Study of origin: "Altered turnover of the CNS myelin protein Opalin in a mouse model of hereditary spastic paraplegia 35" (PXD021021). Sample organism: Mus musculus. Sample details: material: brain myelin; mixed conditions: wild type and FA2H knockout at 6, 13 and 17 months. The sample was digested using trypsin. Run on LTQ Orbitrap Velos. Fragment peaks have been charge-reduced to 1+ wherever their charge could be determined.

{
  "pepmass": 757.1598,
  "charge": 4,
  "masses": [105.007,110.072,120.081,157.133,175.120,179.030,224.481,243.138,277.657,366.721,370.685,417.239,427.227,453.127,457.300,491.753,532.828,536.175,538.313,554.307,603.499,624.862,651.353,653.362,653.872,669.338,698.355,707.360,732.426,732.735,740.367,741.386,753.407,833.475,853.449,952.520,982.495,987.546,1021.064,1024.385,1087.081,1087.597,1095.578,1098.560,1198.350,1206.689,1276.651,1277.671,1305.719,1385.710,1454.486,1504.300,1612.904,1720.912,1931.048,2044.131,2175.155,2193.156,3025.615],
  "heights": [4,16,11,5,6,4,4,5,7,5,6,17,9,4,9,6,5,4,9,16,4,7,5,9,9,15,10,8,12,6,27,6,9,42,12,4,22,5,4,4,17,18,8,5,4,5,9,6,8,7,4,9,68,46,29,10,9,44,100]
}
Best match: (tmt)-LNFQTPGMASHPPIPILELADHIER (confidence 99%)
Intensity explained: 80%
Bonds covered: 15 of 24
Order not fixed by the main ion series: L1-N2, F3-Q4, P6-G7, M8-S10, P12-I14, P15-I16, I23-E24
What each peak is:
  175.120 y1 +R
  417.239 y3 +IE
  554.307 y4 +H
  277.657 y4++
  669.338 y5 +D
  740.367 y6 +A
  370.685 y6++
  853.449 y7 +L
  427.227 y7++
  982.495 y8 +E
  491.753 y8++
  1095.578 y9 +L
  1305.719 y11 +PI
  653.362 y11++
  1612.904 y14 +PPI
  538.313 y14+++
  2193.156 y20
  457.300 b2 +(tmt)-LN
  732.426 b4 +FQ
  833.475 b5 +T
  987.546 b7 +PG
  1276.651 b10 +MAS
  707.360 b11++ +H
  1720.912 b14 +PPI
  1931.048 b16 +PI
  2044.131 b17 +L
  1087.081 b18++ +E
  2175.155 y20-H2O
  698.355 b11-H2O++
  3025.615 parent
  110.072 Imm-H
  120.081 Imm-F